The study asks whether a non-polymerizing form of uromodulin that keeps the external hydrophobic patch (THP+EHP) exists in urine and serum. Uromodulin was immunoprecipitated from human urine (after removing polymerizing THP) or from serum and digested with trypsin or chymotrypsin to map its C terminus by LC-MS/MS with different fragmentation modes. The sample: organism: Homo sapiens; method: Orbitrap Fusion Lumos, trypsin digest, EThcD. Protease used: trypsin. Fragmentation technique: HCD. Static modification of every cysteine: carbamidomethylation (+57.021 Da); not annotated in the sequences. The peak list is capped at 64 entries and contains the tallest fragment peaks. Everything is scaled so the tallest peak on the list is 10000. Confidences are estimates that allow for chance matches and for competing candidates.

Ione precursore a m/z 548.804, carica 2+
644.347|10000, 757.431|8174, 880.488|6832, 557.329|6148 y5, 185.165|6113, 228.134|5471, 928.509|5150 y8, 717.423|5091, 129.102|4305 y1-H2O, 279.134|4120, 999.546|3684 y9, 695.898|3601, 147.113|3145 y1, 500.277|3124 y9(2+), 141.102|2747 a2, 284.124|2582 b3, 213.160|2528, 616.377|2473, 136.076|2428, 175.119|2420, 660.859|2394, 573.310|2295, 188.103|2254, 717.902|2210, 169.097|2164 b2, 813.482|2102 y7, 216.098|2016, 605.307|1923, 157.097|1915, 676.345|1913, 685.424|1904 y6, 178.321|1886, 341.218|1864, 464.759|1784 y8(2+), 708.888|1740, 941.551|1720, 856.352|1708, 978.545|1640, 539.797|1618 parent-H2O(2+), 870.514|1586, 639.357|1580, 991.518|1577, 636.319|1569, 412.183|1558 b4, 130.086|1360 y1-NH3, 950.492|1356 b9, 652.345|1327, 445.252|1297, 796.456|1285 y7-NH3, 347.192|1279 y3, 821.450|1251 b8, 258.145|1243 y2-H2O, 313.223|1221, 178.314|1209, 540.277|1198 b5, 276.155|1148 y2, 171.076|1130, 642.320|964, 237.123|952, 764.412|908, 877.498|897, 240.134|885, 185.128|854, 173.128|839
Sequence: PADQKPLAEK (firm, 99%)
Matched intensity: 33%
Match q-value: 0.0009
Order not shown by the fragments: P6-L7